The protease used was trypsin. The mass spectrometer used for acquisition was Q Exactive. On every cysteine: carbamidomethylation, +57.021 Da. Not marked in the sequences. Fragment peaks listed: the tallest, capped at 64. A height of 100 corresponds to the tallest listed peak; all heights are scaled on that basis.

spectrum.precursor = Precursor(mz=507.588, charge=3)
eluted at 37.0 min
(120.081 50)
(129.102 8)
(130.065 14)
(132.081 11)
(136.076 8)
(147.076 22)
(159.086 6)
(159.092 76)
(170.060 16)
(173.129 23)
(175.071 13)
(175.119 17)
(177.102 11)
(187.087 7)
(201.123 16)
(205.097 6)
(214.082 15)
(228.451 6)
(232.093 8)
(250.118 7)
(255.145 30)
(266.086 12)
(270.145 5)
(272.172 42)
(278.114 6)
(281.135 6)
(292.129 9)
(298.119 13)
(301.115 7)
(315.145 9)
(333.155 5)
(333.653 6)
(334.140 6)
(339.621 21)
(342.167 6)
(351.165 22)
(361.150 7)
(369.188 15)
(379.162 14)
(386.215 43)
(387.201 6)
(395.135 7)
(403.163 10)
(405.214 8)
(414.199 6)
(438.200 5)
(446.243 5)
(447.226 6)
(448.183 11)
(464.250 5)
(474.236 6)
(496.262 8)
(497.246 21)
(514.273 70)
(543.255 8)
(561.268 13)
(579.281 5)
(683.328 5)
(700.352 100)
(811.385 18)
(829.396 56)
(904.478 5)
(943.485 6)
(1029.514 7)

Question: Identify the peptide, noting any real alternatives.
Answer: SSGFLSIEWQNPR
Certainty: 0.99
Other contenders: none

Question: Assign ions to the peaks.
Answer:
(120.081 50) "F immonium"
(129.102 8) "?"
(130.065 14) "?"
(132.081 11) "?"
(136.076 8) "?"
(147.076 22) "a2"
(159.086 6) "?"
(159.092 76) "W immonium"
(170.060 16) "?"
(173.129 23) "internal-LS-CO"
(175.071 13) "b2"
(175.119 17) "y1"
(177.102 11) "internal-GF-CO"
(187.087 7) "?"
(201.123 16) "internal-LS"
(205.097 6) "internal-GF"
(214.082 15) "b3-H2O"
(228.451 6) "?"
(232.093 8) "b3"
(250.118 7) "?"
(255.145 30) "y2-NH3"
(266.086 12) "?"
(270.145 5) "?"
(272.172 42) "y2"
(278.114 6) "?"
(281.135 6) "?"
(292.129 9) "internal-SGF"
(298.119 13) "?"
(301.115 7) "?"
(315.145 9) "internal-WQ"
(333.155 5) "?"
(333.653 6) "?"
(334.140 6) "?"
(339.621 21) "?"
(342.167 6) "y5-NH3++"
(351.165 22) "a4"
(361.150 7) "b4-H2O"
(369.188 15) "y3-NH3"
(379.162 14) "b4"
(386.215 43) "y3"
(387.201 6) "?"
(395.135 7) "?"
(403.163 10) "?"
(405.214 8) "internal-SGFL"
(414.199 6) "?"
(438.200 5) "?"
(446.243 5) "?"
(447.226 6) "?"
(448.183 11) "?"
(464.250 5) "?"
(474.236 6) "b5-H2O"
(496.262 8) "y4-H2O"
(497.246 21) "y4-NH3"
(514.273 70) "y4"
(543.255 8) "?"
(561.268 13) "b6-H2O"
(579.281 5) "b6"
(683.328 5) "y5-NH3"
(700.352 100) "y5"
(811.385 18) "y6-H2O"
(829.396 56) "y6"
(904.478 5) "?"
(943.485 6) "?"
(1029.514 7) "y8"

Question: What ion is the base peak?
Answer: Identity of m/z 700.352: y5 - the last 5 residues (WQNPR), charge 1+.

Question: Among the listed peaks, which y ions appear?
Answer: y1, y2, y3, y4, y5, y6 and y8.